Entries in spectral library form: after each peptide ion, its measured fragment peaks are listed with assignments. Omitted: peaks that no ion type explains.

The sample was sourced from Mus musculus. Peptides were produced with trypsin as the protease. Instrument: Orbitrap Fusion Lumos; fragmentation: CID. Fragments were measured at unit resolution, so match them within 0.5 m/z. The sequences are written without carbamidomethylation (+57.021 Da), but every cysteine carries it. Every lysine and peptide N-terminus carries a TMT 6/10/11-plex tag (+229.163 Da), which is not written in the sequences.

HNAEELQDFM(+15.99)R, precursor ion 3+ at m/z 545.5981
276.71 24 b3++
341.21 28 b4++
405.75 100 b5++
413.35 10 y6++
462.33 62 b6++
469.16 20 y3
524.45 30 a3
526.37 49 b7++
584.17 70 y4
681.36 11 b4
712.30 58 y5
713.33 16 y5 isotope
730.69 11 b10++
810.45 19 b5
825.40 18 y6
954.40 15 y7
Confidence: secure